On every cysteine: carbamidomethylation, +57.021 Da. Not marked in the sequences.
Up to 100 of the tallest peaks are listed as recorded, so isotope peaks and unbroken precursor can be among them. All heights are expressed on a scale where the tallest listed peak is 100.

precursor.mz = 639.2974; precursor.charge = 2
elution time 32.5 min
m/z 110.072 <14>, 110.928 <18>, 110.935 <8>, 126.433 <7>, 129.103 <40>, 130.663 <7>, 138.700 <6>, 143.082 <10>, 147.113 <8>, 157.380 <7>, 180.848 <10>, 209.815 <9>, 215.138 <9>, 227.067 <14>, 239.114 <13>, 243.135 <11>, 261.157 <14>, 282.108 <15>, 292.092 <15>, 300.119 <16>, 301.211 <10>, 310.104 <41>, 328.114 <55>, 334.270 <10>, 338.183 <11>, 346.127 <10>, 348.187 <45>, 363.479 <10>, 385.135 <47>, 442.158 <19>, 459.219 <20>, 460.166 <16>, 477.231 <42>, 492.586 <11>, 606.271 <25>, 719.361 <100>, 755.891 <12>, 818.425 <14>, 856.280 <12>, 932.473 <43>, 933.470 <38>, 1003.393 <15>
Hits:
1) [Acetyl]-DSTGGVLEESNK (prob. 99%)
Mods: acetylation on the N-terminus
Elemental formula: C51H84N14O24
Calculated monoisotopic mass: 1276.5783 Da
Share of listed intensity explained: 67%
Protein: Protein-lysine methyltransferase METTL21C (METTL21C, Q5VZV1)
Species: Homo sapiens
Assigned peaks: y1+ (147.113); y2+ (261.157); y3+ (348.187); y4+ (477.231); y5+ (606.271); y6+ (719.361); y7+ (818.425); y9+ (932.473); b3+ (346.127); b5+ (460.166); y1-H2O+ (129.103); y4-H2O+ (459.219); b2-H2O+ (227.067); b3-H2O+ (328.114); b4-H2O+ (385.135); b5-H2O+ (442.158); internal-LE-CO (215.138); internal-LE (243.135); y9+ iso1 (933.470)

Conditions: The biological material was derived from Homo sapiens. Protease used: trypsin. Fragmentation technique: HCD.